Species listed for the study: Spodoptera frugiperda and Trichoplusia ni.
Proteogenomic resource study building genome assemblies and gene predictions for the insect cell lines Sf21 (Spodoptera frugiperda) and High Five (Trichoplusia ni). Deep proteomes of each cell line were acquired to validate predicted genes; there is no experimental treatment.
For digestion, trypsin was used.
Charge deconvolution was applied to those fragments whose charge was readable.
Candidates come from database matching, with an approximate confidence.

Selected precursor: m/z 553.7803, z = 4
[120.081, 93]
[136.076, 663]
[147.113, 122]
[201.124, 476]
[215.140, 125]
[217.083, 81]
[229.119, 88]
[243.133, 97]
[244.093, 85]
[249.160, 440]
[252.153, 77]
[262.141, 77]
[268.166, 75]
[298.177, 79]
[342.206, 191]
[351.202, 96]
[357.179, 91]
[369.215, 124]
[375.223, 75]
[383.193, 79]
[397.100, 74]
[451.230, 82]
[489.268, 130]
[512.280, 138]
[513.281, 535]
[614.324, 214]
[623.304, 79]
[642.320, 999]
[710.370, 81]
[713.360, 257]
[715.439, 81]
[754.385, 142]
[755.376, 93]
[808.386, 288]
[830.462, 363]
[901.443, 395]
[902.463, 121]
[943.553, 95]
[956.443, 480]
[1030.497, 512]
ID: GRGLEEAQDILEFNQHLDK (99%)
Mods: none | Chemical formula: C95H150N28O33 | Calculated mass: 2211.0920 Da | Precursor mass error: +0.0 ppm | Matched intensity: 61% | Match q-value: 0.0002 | Observed mass: 2211.092 Da | Residues the ladder does not order: G1-E5, Q8-D9, N14-Q15
Identified fragments:
mz,ion
147.113,y1
262.141,y2
375.223,y3
512.280,y4
754.385,y6
901.443,y7
451.230,y7(2+)
1030.497,y8
513.281,b5
642.320,b6
713.360,b7
357.179,b7(2+)
956.443,b9
614.324,a6
201.124,int DI-CO
215.140,int LE-CO
229.119,int DI
243.133,int LE
244.093,int QD
120.081,imm(F)